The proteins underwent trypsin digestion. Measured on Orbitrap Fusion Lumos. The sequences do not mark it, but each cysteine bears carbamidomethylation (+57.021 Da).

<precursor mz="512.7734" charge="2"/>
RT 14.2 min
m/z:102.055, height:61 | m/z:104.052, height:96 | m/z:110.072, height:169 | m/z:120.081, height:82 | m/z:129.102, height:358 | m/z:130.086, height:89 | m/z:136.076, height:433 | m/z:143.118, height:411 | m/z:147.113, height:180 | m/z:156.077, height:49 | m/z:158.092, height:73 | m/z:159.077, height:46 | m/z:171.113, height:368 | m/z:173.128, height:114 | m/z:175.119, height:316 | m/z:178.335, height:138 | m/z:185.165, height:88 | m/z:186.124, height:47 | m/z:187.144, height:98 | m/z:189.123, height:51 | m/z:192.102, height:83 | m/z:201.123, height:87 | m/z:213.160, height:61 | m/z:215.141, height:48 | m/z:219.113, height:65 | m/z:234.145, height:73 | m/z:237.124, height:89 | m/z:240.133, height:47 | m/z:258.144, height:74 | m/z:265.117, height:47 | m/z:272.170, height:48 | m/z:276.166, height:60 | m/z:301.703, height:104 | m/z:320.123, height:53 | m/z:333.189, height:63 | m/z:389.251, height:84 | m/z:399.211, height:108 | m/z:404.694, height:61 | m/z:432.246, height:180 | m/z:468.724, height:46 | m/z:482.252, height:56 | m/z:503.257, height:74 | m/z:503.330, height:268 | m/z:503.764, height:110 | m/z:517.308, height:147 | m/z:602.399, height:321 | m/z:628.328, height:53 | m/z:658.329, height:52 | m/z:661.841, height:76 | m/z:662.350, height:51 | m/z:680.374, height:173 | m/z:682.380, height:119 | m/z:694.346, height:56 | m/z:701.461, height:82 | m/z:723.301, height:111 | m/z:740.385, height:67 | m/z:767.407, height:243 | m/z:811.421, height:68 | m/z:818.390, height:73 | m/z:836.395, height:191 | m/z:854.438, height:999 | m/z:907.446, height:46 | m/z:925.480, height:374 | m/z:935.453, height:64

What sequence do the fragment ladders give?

With a charge of 2+, the precursor at m/z 512.7734 amounts to 1023.532 Da as a neutral molecule.

y series, read from the C-terminus, beginning at water plus a proton (19.018):
y1 175.119: +156.101 = R
y2 276.166: +101.047 = T
y3 389.251: +113.085 = L/I
y4 517.308: +128.057 = Q
y5 680.374: +163.066 = Y
y6 767.407: +87.033 = S
y7 854.438: +87.031 = S
y8 925.480: +71.042 = A
MH+ - last y ion: 99.06 = V

b fragments, read from the N-terminus, starting with one proton (1.007):
b2 171.113: +170.106 = a gap that may be A + V, or G + L/I (this step gives no order)
b3 258.144: +87.031 = S

The matched peptide reads VASSYQLTR and has a calculated mass of 1023.535 Da. These steps cannot tell L from I.

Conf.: 99%
Labelled peaks: 136.076 = imm. Y, 143.118 = a2, 158.092 = y1-NH3, 159.077 = int AS, 171.113 = b2, 175.119 = y1, 187.144 = int LT-CO, 215.141 = int LT, 240.133 = b3-H2O, 258.144 = b3, 276.166 = y2, 389.251 = y3, 517.308 = y4, 680.374 = y5, 767.407 = y6, 854.438 = y7, 925.480 = y8